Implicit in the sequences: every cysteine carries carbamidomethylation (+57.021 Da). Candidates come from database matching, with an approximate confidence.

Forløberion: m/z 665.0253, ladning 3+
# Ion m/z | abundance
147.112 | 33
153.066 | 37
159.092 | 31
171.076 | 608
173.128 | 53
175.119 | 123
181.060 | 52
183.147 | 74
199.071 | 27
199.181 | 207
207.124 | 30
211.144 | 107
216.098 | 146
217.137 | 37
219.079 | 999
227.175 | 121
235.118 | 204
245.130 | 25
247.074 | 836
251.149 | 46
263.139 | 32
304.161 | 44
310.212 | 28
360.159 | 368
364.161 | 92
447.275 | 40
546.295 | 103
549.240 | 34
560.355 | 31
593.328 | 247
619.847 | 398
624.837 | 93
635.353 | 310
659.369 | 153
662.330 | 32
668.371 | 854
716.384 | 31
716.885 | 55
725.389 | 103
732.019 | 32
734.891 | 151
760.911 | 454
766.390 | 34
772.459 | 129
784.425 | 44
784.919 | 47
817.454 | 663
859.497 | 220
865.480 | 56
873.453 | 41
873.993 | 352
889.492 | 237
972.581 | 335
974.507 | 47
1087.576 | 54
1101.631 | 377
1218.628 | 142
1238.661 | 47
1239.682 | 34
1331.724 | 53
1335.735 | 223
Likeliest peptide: DMLLANPHELSLLK(gg)ER (confident, 99%)
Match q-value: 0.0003
Protein match: Protein DDI1 homolog 2 (Ddi2, A2ADY9)
Residues: 140-155
Precursor neutral mass: 1992.054 Da
Stretches of unproven order: D1-M2
Peak identities: y1 at 175.119, y2 at 304.161, y3 at 546.295, y5 at 772.459, y6 at 859.497, y7 at 972.581, y8 at 1101.631, y9++ at 619.847, y10 at 1335.735, y10++ at 668.371, y11++ at 725.389, y12++ at 760.911, y13++ at 817.454, y14++ at 873.993, b2 at 247.074, b3 at 360.159, y10-H2O++ at 659.369, y11-H2O++ at 716.384, y11-NH3++ at 716.885, y14-NH3++ at 865.480, a2 at 219.079, int LL-CO at 199.181, int PH-CO at 207.124, int ML-CO at 217.137, int LL at 227.175, int PH at 235.118, int ML at 245.130, int PHE at 364.161

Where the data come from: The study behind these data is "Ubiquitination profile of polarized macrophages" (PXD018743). The sample comes from Mus musculus. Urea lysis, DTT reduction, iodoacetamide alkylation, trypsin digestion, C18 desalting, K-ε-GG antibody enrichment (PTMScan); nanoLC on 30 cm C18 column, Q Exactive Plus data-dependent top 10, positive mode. Recorded for this sample: material: macrophages; treatment: vehicle (PBS); extract: K-ε-GG ubiquitin remnant peptide enrichment. The protein sample was treated with trypsin for digestion. Method used for fragmentation: HCD.